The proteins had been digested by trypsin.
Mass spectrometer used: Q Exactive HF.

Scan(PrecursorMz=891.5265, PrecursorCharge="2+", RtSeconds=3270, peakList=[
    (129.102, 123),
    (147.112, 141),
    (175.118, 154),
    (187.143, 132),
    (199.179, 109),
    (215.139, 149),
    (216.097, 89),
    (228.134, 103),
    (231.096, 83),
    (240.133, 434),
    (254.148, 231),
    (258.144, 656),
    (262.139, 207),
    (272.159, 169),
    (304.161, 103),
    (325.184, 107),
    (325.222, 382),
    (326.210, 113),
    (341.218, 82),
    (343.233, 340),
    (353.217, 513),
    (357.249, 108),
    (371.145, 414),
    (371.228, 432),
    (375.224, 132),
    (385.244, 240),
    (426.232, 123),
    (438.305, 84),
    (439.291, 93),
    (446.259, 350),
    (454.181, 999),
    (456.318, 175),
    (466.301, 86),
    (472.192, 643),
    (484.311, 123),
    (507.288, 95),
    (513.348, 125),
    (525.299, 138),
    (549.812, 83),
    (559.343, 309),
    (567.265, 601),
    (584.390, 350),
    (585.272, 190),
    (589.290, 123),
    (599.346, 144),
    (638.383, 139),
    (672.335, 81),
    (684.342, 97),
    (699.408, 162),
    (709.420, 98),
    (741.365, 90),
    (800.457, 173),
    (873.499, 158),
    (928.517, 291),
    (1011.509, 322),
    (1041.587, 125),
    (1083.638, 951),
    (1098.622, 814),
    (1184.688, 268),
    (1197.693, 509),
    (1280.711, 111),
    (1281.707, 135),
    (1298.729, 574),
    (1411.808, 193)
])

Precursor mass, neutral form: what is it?
It comes to 1781.038 Da, via (m/z − 1.00728) × 2.

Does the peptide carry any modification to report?
No, there is none to report.

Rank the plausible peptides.
VGTLINTPLNTVIALDK
Confidence: 99%

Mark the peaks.
1083.638	y10
258.144	b3
1298.729	y12
353.217	b4-H2O
240.133	b3-H2O
371.228	b4
446.259	y4
343.233	a4
559.343	y5
1184.688	y11
385.244	GTLI internal
254.148	GTL-H2O internal
262.139	y2
1411.808	y13
456.318	a5
272.159	GTL internal
699.408	b7
873.499	y8
147.112	y1
638.383	PLNTVI internal
525.299	PLNTV internal
1281.707	y12-NH3
375.224	y3
484.311	b5
426.232	INTP internal
129.102	a2
1280.711	y12-H2O
325.184	PLN internal
466.301	b5-H2O
341.218	LIN internal

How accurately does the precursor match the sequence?
m/z (calc) = 891.5222; error = +4.8 ppm.

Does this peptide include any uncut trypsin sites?
There are none.

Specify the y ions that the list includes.
y1, y2, y3, y4, y5, y8, y10, y11, y12 and y13.